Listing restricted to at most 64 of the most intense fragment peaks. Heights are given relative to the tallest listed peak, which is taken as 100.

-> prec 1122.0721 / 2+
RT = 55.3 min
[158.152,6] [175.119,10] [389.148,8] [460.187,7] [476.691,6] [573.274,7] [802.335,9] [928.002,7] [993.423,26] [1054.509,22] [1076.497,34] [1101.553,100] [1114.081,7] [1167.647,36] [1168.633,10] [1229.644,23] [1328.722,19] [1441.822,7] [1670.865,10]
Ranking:
  C[+57.0215]LDALNDIVKPGVTTNEIDR - 0.90
Elemental formula: C94H159N27O34S
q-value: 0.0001
Source protein: Methionine aminopeptidase (map, Q57CL4)
Protein positions: 39-58
Species: Brucella abortus
Order taken from the database: C1-D3, N6-D7, P11-D19
Peak labels:
[158.152,6][unassigned] [175.119,10][y(1)] [389.148,8][b(3)] [460.187,7][b(4)] [476.691,6][unassigned] [573.274,7][b(5)] [802.335,9][b(7)] [928.002,7][y(17)^2] [993.423,26][unassigned] [1054.509,22][unassigned] [1076.497,34][unassigned] [1101.553,100][y(10)] [1114.081,7][unassigned] [1167.647,36][unassigned] [1168.633,10][unassigned] [1229.644,23][y(11)] [1328.722,19][y(12)] [1441.822,7][y(13)] [1670.865,10][y(15)]

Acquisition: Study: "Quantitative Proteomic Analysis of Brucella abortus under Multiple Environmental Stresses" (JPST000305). The specimen is from Brucella abortus. The sample: strain: 104-M; material: cells. Proteins were cut into peptides with trypsin. Instrument for these spectra: Q Exactive.